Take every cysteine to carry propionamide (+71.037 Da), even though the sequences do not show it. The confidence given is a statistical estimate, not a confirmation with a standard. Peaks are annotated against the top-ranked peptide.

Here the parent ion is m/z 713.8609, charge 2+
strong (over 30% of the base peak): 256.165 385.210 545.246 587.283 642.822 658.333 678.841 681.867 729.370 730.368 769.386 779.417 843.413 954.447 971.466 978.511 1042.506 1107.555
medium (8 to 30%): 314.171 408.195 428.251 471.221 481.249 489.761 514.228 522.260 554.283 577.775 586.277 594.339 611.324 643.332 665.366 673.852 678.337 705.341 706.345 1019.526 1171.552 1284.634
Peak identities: 1042.506 y9+, 843.413 y7+, 545.246 y4+, 658.333 y5+, 642.822 y11++, 978.511 y9-CH4SO+, 971.466 y8+, 779.417 y7-CH4SO+, 385.210 b4+, 1107.555 y10-CH4SO+, 769.386 b8+, 256.165 b3+, 954.447 y8-NH3+, 729.370 y6+, 678.841 y12++ isotope, 408.195 y3+, 481.249 y4-CH4SO+, 594.339 y5-CH4SO+, 1019.526 b10+, 586.277 y10++, 1171.552 y10+, 1284.634 y11+, 554.283 y10-CH4SO++, 678.337 y12++, 314.171 internal ALE, 705.341 precursor-NH3++
Candidates:
* AALEAQNALHNM[Oxidation]K [0.99]
Mods: oxidation on M12
Formula: C59H99N19O20S
Precursor mass error: +2.7 ppm
Explained intensity: 74%
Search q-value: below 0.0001
Measured neutral mass: 1425.707 Da
Order not fixed by the main ion series: N11-K13

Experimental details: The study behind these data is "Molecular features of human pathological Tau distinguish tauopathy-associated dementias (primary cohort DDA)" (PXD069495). The sample under study is from Homo sapiens. Protease: trypsin. Instrument = timsTOF Pro.